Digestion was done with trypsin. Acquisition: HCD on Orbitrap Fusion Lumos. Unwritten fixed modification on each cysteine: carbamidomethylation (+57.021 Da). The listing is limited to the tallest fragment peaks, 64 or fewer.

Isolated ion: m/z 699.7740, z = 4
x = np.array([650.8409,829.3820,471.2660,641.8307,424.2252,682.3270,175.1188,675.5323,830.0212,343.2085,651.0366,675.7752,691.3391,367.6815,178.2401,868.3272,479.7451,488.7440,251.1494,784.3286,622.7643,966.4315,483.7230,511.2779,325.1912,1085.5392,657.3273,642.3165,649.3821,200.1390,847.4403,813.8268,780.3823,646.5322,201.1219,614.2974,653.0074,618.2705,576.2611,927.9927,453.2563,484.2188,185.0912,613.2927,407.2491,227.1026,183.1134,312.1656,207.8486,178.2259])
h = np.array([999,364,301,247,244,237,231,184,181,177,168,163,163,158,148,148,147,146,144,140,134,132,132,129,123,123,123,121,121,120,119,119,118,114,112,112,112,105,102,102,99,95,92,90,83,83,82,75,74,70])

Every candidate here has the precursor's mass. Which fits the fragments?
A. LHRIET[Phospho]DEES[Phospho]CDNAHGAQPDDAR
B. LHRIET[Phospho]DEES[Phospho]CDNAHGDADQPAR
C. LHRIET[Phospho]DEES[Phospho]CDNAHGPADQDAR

B = LHRIET[Phospho]DEES[Phospho]CDNAHGDADQPAR. Series b and y, matched ions: 9 for A, 12 for B and 9 for C.

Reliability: very high, 99%
Fragment ions:
  175.1188 y1
  251.1494 b2
  325.1912 b5^2
  343.2085 y3
  407.2491 b3
  424.2252 b7-H3PO4^2
  453.2563 y4-H2O
  471.2660 y4
  483.7230 y9^2
  488.7440 b8-H3PO4^2
  576.2611 y11^2
  649.3821 b5
  657.3273 y6
  829.3820 y8
  847.4403 b7-H3PO4
  966.4315 y9